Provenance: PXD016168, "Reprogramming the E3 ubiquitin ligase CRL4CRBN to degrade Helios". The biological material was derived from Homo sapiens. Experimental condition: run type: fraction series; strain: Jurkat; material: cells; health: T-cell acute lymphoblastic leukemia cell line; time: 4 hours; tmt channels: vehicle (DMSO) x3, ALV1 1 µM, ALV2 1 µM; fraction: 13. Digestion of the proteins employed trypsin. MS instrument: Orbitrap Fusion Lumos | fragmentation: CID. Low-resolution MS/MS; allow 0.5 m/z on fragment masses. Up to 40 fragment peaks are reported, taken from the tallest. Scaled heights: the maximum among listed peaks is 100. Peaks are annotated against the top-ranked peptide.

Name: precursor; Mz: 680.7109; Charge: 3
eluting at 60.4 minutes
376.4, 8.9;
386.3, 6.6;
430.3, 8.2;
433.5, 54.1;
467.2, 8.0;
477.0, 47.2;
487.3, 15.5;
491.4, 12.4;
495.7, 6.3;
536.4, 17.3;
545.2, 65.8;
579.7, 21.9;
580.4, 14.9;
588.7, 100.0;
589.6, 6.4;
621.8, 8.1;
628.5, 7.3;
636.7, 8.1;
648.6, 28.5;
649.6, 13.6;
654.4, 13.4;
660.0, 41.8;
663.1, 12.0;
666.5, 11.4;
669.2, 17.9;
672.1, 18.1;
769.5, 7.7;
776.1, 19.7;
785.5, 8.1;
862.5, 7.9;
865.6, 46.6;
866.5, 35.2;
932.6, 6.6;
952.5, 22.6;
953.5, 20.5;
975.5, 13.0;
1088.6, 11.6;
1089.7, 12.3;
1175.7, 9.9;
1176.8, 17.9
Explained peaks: y1+ = 376.4 | y2+ = 491.4 | y3+ = 654.4 | y5+ = 865.6 | y5++ = 433.5 | y6+ = 952.5 | y6++ = 477.0 | b5+ = 769.5 | b6+ = 932.6 | b7++ = 495.7 | b8+ = 1088.6 | b8++ = 545.2 | b9+ = 1175.7 | b9++ = 588.7
Match: NK[+229.1629]PTVYGVSPNYDK[+229.1629], probability 99%
Chemical formula: C87[13C]8H148N20[15N]2O27
Explained intensity: 51%
Bonds covered: 8 of 13
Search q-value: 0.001
Source protein: Tyrosine-protein kinase ABL1 (ABL1, P00519)
Position in protein: 221-234
Measured neutral mass: 2039.111 Da
Residues whose order the peaks leave open: N1-V5, P10-N11